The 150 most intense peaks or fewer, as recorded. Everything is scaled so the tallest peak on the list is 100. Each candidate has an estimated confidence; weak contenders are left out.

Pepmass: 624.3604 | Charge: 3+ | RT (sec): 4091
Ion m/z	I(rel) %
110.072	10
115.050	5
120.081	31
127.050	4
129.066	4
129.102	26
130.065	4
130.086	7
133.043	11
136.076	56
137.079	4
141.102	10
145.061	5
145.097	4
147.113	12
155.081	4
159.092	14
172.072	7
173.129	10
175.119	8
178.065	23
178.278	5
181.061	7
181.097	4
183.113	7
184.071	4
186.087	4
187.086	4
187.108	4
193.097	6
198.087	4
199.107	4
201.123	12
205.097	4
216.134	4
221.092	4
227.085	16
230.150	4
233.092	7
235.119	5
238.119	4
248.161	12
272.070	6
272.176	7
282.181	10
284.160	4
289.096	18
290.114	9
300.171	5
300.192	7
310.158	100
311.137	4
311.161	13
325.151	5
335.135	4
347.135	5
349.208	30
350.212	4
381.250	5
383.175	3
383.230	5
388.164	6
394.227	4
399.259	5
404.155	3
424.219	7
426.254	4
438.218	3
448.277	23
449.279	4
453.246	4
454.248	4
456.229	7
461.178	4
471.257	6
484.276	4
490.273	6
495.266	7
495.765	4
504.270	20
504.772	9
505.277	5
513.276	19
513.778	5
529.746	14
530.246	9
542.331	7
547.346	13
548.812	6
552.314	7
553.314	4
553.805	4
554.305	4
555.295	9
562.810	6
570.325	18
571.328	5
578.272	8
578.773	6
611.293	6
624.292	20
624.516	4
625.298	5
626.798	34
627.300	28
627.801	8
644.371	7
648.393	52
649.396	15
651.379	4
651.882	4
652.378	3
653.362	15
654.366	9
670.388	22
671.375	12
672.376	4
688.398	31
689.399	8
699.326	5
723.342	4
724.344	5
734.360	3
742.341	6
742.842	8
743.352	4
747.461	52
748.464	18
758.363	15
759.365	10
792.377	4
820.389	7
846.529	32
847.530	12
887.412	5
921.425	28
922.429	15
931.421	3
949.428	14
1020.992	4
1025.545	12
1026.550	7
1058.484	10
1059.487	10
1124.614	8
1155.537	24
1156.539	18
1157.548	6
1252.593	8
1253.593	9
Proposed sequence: KSGPTVTK[Biotin]VVTVVTTK
How sure: probable, 90%
PTMs: biotinylation on K8; Molecular formula: C83H147N21O25S; Calculated monoisotopic mass: 1870.0598 Da; Precursor error: -0.2 ppm; Share of listed intensity explained: 35%; Backbone bonds with an ion: 12 of 15; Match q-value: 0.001; Protein: Probable ATP-dependent RNA helicase DDX46 (Ddx46, Q569Z5); Protein's organism: Mus musculus; Observed mass: 1870.059 Da; Order not fixed by the main ion series: K1-S2, G3-T5
Matched peaks: 129.10 y1-H2O, 130.09 y1-NH3, 147.11 y1, 199.11 b2-NH3, 216.13 b2, 230.15 y2-H2O, 248.16 y2, 282.18 VVT-H2O internal, 300.19 VVT internal, 349.21 y3, 350.21 y3 M+1, 399.26 VVTV internal, 448.28 y4, 449.28 y4 M+1, 453.25 b5-H2O, 471.26 b5, 504.27 b8-H2O++, 504.77 b8-H2O++ M+1, 505.28 b8-H2O++ M+2, 513.28 b8++, 513.78 b8++ M+1, 542.33 a6, 547.35 y5, 552.31 b6-H2O, 553.31 K[Biotin]VV internal, 553.81 b9-H2O++, 554.31 b9-H2O++ M+1, 555.30 VTK[Biotin] internal, 562.81 b9++, 570.33 b6, 571.33 b6 M+1, 648.39 y6, 649.40 y6 M+1, 651.38 y10++, 651.88 y10++ M+1, 652.38 y10++ M+2, 653.36 b7-H2O, 654.37 VTK[Biotin]V internal, 671.38 b7, 672.38 b7 M+1, 747.46 y7, 748.46 y7 M+1, 846.53 y8, 847.53 y8 M+1, 1025.55 b8, 1026.55 b8 M+1, 1124.61 b9

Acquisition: Sample source (organism): Mus musculus. The proteins were cleaved with trypsin. The peptide ions were fragmented by HCD; the mass spectrometer was LTQ Orbitrap.